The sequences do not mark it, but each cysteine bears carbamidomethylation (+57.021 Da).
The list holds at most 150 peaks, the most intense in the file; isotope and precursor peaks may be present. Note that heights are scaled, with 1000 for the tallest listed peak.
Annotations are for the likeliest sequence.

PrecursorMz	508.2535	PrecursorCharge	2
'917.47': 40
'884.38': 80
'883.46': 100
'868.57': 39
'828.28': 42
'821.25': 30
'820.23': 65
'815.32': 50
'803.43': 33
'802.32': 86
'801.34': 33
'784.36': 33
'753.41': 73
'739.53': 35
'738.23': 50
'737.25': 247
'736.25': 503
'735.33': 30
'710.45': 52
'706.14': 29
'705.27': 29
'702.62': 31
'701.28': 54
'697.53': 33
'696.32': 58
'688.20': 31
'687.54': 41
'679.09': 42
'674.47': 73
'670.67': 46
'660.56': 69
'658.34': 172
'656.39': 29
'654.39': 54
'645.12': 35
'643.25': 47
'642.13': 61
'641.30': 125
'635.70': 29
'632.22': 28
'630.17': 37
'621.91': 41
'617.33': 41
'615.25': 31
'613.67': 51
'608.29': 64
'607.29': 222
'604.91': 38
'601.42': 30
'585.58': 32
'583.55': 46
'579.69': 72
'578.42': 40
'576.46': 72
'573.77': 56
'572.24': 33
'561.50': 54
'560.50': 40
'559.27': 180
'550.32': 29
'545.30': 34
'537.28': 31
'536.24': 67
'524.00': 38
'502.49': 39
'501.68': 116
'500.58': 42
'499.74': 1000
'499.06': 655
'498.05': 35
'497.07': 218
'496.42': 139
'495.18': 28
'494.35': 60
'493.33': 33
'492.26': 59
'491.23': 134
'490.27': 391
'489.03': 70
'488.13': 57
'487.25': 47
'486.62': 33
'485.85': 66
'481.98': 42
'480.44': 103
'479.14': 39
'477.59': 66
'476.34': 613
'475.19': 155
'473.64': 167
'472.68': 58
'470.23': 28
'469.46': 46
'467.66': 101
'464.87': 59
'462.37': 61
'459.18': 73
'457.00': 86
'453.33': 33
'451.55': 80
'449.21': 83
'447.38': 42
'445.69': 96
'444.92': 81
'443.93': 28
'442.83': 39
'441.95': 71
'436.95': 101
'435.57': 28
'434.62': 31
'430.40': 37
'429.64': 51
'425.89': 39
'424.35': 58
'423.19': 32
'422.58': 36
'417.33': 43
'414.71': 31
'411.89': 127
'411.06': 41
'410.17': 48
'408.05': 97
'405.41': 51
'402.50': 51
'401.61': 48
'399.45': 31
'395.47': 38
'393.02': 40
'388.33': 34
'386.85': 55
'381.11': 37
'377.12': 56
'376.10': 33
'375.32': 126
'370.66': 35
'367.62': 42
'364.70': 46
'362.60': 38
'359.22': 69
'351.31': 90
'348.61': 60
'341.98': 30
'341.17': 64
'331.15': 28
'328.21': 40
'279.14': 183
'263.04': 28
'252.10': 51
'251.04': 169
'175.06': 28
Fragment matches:
175.06,y1
375.32,y3
559.27,y5
753.41,y7
263.04,b2
457.00,b4
641.30,b6
499.74,precursor-H2O++
642.13,b6 isotope
Peptide candidates:
* M(+15.99)DGHALSIR	0.99
Mods: oxidation on M1; Calculated monoisotopic mass: 1014.4917 Da; From protein: Uncharacterized protein (KP509_32G017100, A0A8T2QS01); Organism: Ceratopteris richardii; Precursor neutral mass: 1014.492 Da; Residues the ladder does not order: M1-D2, G3-H4, A5-L6, S7-I8

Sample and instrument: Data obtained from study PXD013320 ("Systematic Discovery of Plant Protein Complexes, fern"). Sample origin: Ceratopteris richardii. The sample: run type: fraction series; material: frond extract; extract: native extract, size exclusion chromatography. enzyme=trypsin. Acquisition was done on Orbitrap Fusion. Fragments were measured at unit resolution, so match them within 0.5 m/z.